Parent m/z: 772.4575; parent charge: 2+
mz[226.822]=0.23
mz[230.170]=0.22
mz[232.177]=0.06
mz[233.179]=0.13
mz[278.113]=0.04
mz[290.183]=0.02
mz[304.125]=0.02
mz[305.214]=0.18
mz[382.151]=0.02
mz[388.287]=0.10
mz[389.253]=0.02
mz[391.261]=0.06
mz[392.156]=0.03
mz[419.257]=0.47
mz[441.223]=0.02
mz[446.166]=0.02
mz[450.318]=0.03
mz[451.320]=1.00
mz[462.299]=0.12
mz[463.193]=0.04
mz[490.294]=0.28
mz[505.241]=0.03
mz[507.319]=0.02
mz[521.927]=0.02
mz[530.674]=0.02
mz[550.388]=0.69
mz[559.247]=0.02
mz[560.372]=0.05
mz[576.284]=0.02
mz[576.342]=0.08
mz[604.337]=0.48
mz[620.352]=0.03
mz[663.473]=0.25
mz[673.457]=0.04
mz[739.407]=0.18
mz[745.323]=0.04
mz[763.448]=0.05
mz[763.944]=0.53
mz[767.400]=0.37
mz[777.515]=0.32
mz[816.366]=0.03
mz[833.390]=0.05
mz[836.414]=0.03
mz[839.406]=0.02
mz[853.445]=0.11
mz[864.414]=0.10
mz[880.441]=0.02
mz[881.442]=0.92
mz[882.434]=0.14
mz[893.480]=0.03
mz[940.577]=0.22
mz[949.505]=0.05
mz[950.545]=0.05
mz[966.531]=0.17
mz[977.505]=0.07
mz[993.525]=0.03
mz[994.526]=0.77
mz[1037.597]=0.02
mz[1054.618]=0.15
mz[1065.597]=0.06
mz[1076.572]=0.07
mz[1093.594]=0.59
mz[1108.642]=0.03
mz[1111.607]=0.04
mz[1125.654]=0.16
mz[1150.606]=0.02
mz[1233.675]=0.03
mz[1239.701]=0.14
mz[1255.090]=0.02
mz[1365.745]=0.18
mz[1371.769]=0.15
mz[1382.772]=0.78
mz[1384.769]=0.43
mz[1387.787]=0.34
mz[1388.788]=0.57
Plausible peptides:
* [TMTpro]-NANYNIVK[TMTpro] (prob. 99%)
Mods: a TMTpro tag on the N-terminus and a TMTpro tag on K8 | Theoretical neutral mass: 1542.9015 Da | Error: -0.7 ppm | Matched intensity: 66% | Taxon: Bdellovibrio bacteriovorus | Observed mass: 1542.900 Da | Order taken from the database: none
Annotated peaks: [(278.113, "internal NY"), (305.214, "intact tag"), (391.261, "a1"), (392.156, "internal NYN"), (419.257, "b1"), (451.320, "y1"), (462.299, "a2"), (463.193, "internal ANYN"), (490.294, "b2"), (505.241, "internal NYNI"), (550.388, "y2"), (576.342, "a3"), (604.337, "b3"), (663.473, "y3"), (739.407, "a4"), (763.448, "precursor-18^2"), (763.944, "precursor-17^2"), (767.400, "b4"), (777.515, "y4"), (853.445, "a5"), (864.414, "b5-17"), (881.442, "b5"), (940.577, "y5"), (966.531, "a6"), (977.505, "b6-17"), (994.526, "b6"), (1037.597, "y6-17"), (1054.618, "y6"), (1065.597, "a7"), (1076.572, "b7-17"), (1093.594, "b7"), (1125.654, "y7")]

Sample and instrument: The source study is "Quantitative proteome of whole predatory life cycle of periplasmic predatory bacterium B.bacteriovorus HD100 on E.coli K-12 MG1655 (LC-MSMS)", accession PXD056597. Species sampled: Bdellovibrio bacteriovorus HD100. Experimental condition: strain: HD100 and K-12 MG1655; material: cell pellet; genotype: wild type; medium: Ca/HEPES buffer. The peptides come from proteins digested with trypsin. Tandem mass spectra were obtained on Orbitrap Fusion Lumos.